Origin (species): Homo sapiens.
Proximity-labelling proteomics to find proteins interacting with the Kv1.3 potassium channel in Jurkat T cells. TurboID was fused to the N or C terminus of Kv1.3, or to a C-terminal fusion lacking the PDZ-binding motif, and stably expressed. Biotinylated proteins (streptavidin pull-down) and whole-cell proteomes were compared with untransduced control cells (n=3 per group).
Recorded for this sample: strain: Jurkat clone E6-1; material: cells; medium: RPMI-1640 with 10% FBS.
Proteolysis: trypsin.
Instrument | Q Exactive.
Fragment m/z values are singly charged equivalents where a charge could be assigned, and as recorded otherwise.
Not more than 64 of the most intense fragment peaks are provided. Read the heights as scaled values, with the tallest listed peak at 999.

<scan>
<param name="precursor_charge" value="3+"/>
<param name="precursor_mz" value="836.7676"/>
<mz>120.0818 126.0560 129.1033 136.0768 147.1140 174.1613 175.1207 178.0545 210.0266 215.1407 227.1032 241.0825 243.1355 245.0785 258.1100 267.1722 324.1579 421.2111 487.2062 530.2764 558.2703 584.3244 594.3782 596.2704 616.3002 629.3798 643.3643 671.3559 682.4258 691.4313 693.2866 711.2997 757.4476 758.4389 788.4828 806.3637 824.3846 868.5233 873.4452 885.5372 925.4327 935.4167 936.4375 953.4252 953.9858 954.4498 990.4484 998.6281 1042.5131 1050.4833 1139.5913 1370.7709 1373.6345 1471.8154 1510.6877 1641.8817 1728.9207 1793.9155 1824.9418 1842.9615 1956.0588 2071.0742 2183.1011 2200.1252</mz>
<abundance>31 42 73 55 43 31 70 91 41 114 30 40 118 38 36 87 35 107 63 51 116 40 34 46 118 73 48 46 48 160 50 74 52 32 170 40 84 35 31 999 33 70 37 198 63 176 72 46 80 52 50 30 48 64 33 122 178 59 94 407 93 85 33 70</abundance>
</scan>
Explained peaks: 147.1140 y1 +K, 594.3782 y5, 691.4313 y6 +P, 788.4828 y7 +P, 885.5372 y8 +P, 998.6281 y9 +I, 243.1355 b2 +EL, 596.2704 b5 +SHE, 711.2997 b6 +D, 824.3846 b7 +L, 953.4252 b8 +E, 1050.4833 b9 +P, 1373.6345 b12 +PPE, 1510.6877 b13 +H, 129.1033 y1-H2O, 693.2866 b6-H2O, 935.4167 b8-H2O, 215.1407 a2, 925.4327 a8, 227.1032 internal EP, 245.0785 internal ED, 324.1579 internal EPP, 421.2111 internal EPPP, 487.2062 internal EDLE, 558.2703 internal PPPEH, 671.3559 internal PPPEHI
Assignment: ELSHEDLEPPPEHIPPPPRPPK
ID confidence: high
Other possibilities: none
PTMs: none
Elemental formula: C114H174N30O34
Calculated mass: 2507.2809 Da
Protein's organism: Homo sapiens